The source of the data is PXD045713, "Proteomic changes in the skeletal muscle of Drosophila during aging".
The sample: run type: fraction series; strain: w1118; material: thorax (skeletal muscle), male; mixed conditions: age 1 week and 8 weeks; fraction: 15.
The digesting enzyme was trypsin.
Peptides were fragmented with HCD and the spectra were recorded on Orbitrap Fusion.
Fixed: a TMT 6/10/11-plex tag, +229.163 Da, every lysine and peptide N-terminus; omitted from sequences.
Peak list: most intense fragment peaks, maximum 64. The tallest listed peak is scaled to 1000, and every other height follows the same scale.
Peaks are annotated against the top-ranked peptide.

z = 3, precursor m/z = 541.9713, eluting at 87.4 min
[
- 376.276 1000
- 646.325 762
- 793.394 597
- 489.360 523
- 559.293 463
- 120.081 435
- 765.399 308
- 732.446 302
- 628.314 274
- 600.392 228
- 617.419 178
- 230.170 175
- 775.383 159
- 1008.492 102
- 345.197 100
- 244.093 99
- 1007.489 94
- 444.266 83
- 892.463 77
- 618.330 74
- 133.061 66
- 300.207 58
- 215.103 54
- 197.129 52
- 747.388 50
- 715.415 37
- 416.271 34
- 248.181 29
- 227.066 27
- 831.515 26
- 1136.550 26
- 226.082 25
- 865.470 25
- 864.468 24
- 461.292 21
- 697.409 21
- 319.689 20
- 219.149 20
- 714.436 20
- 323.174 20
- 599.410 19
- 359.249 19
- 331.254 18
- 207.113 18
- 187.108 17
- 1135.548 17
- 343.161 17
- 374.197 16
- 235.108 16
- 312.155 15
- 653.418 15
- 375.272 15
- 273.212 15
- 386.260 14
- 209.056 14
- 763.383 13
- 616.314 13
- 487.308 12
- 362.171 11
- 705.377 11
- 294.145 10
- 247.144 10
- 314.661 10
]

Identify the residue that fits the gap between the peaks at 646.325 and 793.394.
Gap 147.069: phenylalanine (F), residue mass 147.068.

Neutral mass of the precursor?
It is 1622.892 Da, since (m/z − 1.00728) × 3 gives that value.

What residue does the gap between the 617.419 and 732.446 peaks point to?
A residue mass of 115.027, that of aspartate (D), matches the observed gap of 115.027.

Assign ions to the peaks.
y1: 376.276
y2: 489.360
y3: 617.419
y4: 732.446
y5: 831.515
b1: 345.197
b2: 444.266
b3: 559.293
b4: 646.325
b5: 793.394
b6: 892.463
b7: 1007.489
b8: 1135.548
y1-NH3: 359.249
y3-H2O: 599.410
y3-NH3: 600.392
y4-H2O: 714.436
y4-NH3: 715.415
b4-H2O: 628.314
b5-H2O: 775.383
a2: 416.271
a4: 618.330
a5: 765.399
a6: 864.468
int. VD-CO: 187.108
int. SF-CO: 207.113
int. VD: 215.103
int. FV-CO: 219.149
int. SF: 235.108
int. DQ: 244.093
int. FV: 247.144
int. VDQ: 343.161
int. FVD: 362.171
Imm-F: 120.081
whole tag: 230.170
a6 iso1: 865.470
b7 iso1: 1008.492

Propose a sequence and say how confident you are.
{"DVDSFVDQLK": "99%"}

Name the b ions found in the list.
b1, b2, b3, b4, b5, b6, b7 and b8.

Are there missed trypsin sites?
It has none.

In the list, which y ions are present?
y1, y2, y3, y4 and y5.

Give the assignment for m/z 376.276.
That peak, m/z 376.276, is y1: the last residue (K), charge 1+.